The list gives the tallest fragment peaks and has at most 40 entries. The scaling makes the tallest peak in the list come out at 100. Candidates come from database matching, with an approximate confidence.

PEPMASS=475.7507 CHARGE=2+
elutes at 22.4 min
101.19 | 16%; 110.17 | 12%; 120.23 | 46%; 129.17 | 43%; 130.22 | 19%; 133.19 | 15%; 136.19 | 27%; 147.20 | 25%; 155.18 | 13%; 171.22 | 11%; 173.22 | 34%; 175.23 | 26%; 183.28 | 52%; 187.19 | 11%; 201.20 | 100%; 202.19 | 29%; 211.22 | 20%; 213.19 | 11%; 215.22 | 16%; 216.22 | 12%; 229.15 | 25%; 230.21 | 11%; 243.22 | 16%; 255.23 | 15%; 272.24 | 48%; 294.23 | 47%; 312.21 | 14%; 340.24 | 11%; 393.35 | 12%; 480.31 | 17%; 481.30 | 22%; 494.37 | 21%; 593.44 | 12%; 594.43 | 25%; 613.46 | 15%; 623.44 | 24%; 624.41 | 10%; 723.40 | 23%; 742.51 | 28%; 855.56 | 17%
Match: DLEIAAYR - 98%
Bonds covered: 5 of 7 | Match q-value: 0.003 | Cleavage: one end was not made by the enzyme | Residues the ladder does not order: D1-L2
Peaks accounted for: 136.19 [Imm-Y]; 175.23 [y1]; 201.20 [a2]; 211.22 [b2-H2O]; 229.15 [b2]; 340.24 [b3-H2O]; 480.31 [y4]; 593.44 [y5]; 613.46 [b6]

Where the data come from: Sample origin: Apis mellifera. Conditions of this sample: material: hemocytes; extract: cell-surface tryptic shaving peptides. Proteins were proteolysed with trypsin. Measured on Orbitrap Exploris 240 (HCD). Expect fragment mass errors of up to 0.5 m/z.